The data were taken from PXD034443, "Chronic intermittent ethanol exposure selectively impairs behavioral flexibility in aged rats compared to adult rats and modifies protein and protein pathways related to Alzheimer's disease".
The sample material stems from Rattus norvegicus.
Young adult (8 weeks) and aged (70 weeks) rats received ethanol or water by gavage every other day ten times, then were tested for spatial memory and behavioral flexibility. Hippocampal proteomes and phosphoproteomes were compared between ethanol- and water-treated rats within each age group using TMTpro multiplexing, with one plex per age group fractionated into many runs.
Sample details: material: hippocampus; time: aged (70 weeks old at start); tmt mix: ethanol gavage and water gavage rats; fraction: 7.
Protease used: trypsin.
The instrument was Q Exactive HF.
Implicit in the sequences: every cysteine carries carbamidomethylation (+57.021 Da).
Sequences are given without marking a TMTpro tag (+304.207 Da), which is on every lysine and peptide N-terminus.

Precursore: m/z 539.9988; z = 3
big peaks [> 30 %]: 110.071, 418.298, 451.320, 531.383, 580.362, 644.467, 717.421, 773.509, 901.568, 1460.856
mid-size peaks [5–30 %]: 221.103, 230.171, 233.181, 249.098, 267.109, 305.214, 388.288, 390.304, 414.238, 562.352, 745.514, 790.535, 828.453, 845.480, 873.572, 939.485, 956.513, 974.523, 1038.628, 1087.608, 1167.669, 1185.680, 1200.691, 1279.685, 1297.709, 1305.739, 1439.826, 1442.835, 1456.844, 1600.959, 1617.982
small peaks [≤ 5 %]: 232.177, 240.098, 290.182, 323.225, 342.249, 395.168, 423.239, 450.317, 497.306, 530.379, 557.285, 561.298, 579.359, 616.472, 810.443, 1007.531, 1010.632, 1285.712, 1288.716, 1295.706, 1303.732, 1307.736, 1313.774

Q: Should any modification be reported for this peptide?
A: No, there is none to report.

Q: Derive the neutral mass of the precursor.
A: Multiplying (m/z − 1.00728) by 3 gives a neutral mass of 1616.975 Da.

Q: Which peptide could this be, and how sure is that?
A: {"ILLEQHEK": 0.99}

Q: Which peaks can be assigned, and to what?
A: 110.07 immonium H | 249.10 HE-H2O internal | 267.11 HE internal | 305.21 cleaved tag | 390.30 a(1) | 395.17 EQH internal | 414.24 y(4)-H2O 2+ | 418.30 b(1) | 423.24 y(4) 2+ | 451.32 y(1) | 531.38 b(2) | 562.35 y(2)-H2O | 580.36 y(2) | 616.47 a(3) | 644.47 b(3) | 717.42 y(3) | 745.51 a(4) | 773.51 b(4) | 828.45 y(4)-NH3 | 845.48 y(4) | 873.57 a(5) | 901.57 b(5) | 956.51 y(5)-H2O | 974.52 y(5) | 1010.63 a(6) | 1038.63 b(6) | 1087.61 y(6) | 1167.67 b(7) | 1200.69 y(7) | 1617.98 p